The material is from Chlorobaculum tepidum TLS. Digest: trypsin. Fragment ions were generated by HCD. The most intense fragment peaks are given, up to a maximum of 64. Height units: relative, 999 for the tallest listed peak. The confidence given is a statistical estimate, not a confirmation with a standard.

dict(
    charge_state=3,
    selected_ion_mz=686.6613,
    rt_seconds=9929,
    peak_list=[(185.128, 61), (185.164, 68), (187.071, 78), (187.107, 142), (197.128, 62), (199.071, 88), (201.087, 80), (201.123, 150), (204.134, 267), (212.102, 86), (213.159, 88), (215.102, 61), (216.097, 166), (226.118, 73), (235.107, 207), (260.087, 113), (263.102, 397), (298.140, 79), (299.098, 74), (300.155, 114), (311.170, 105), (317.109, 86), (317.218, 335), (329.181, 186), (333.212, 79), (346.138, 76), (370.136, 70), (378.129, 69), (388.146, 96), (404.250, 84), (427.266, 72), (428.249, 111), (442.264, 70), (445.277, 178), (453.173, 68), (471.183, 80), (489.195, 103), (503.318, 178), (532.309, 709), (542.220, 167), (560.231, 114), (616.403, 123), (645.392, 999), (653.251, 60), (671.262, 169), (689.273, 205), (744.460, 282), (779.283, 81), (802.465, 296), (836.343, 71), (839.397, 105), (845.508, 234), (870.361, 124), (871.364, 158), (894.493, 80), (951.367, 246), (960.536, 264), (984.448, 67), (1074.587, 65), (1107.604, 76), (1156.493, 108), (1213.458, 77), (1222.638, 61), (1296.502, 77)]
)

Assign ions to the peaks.
internal VI-CO at 185.16; internal DA at 187.07; y2-NH3 at 187.11; internal AE at 201.09; internal TV at 201.12; y2 at 204.13; b3-H2O at 212.10; internal VI at 213.16; internal SQ at 216.10; internal FD-CO at 235.11; internal FD at 263.10; internal ISQ-H2O at 311.17; internal GGSD at 317.11; y3 at 317.22; internal ISQ at 329.18; internal DFD at 378.13; y4-H2O at 427.27; y4-NH3 at 428.25; internal ISQL at 442.26; y4 at 445.28; b6-H2O at 471.18; b6 at 489.20; y5 at 532.31; b7-H2O at 542.22; b7 at 560.23; y6 at 645.39; b8-H2O at 671.26; b8 at 689.27; y7 at 744.46; b9 at 836.34; y8 at 845.51; b10 at 951.37; y9 at 960.54; y10 at 1107.60; b12 at 1213.46; y11 at 1222.64; b13-H2O at 1296.50

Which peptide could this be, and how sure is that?
1. TAGGSDAEFDFDTVISQLGK | 0.99
Likely also present: SGDYDKGFIDGVDAIVASVK, 3+, precursor 686.01. Ions: b3 at 260.09; y3 at 333.21; y4 at 404.25; y5 at 503.32; y6 at 616.40; y8 at 802.47; b8 at 870.36